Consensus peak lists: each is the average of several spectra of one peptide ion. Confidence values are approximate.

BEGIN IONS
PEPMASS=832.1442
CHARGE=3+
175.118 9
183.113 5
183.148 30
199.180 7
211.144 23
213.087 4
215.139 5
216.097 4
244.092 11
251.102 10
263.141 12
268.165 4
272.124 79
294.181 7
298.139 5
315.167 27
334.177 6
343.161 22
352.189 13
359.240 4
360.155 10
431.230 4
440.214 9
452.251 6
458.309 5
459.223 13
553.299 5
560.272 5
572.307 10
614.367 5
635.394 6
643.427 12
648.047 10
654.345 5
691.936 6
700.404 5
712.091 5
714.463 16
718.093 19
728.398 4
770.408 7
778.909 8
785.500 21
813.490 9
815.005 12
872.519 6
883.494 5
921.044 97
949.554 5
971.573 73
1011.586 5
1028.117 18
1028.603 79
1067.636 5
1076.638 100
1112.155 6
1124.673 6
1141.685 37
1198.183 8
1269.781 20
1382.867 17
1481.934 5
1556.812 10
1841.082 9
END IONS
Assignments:
y1: 175.118
y3: 359.240
y4: 458.309
y6: 643.427
y7: 714.463
y8: 785.500
y9: 971.573
y10: 1028.603
y11: 1141.685
y12: 1269.781
y12++: 635.394
y13: 1382.867
y13++: 691.936
y14: 1481.934
y15++: 815.005
y16++: 872.519
y17: 1841.082
y17++: 921.044
y19++: 1028.117
y20++: 1076.638
y21++: 1112.155
y23++: 1198.183
b3: 272.124
b4: 343.161
b5: 440.214
b6: 553.299
b7: 654.345
y20-H2O++: 1067.636
a4: 315.167
PI-CO internal: 183.148
PI internal: 211.144
PD internal: 213.087
IT internal: 215.139
GDA internal: 244.092
PDF internal: 360.155
PDFV internal: 459.223
PDFVL internal: 572.307
PDFVLK internal: 700.404
Shortlist:
* VGDAPITPDFVLKLGWAAGKVLAR (prob. 99%)
Theoretical neutral mass: 2493.4108 Da
Explained intensity: 82%
Bonds covered: 20 of 23
Source protein: Phosphoglucosamine mutase (glmM, P31120)
Protein positions: 16-39
Order not shown by the fragments: G2-D3, G19-K20, L22-A23

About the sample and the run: The sample comes from Escherichia coli. Fragment ions were generated by HCD.